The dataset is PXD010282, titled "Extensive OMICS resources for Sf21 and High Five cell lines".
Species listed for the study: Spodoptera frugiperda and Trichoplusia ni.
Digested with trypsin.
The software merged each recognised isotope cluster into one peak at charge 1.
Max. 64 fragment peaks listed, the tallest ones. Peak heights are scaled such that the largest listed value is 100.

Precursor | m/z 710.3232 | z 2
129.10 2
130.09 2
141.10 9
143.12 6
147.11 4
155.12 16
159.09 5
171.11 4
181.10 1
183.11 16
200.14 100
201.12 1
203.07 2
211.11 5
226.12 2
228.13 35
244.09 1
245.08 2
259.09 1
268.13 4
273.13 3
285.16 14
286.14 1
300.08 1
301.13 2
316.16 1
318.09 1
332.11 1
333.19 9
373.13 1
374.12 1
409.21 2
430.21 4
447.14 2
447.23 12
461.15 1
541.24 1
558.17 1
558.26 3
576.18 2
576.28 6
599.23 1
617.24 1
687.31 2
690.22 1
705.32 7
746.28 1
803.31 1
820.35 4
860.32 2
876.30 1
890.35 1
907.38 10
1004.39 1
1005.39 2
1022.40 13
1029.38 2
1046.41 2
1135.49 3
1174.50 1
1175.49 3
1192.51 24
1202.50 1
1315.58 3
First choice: NIGLDSDEENWK
Match confidence: 99%
Alternative assignments: none found
Chemical formula: C60H90N16O24
Theoretical neutral mass: 1418.6314 Da
Error: +0.3 ppm
Measured neutral mass: 1418.632 Da
Fragment annotation:
147.11: y1
333.19: y2
447.23: y3
576.28: y4
705.32: y5
820.35: y6
907.38: y7
1022.40: y8
1135.49: y9
1192.51: y10
228.13: b2
285.16: b3
129.10: y1-H2O
130.09: y1-NH3
316.16: y2-NH3
430.21: y3-NH3
558.26: y4-H2O
687.31: y5-H2O
803.31: y6-NH3
890.35: y7-NH3
1004.39: y8-H2O
1005.39: y8-NH3
1174.50: y10-H2O
1175.49: y10-NH3
211.11: b2-NH3
268.13: b3-NH3
200.14: a2
143.12: IG-CO internal
171.11: IG internal
203.07: DS internal
244.09: EN internal
245.08: DE internal
259.09: EE internal
273.13: NW-CO internal
286.14: GLD internal
300.08: DSD-H2O internal
301.13: NW internal
318.09: DSD internal
332.11: SDE internal
373.13: EEN internal
374.12: DEE internal
461.15: SDEE internal
159.09: imm W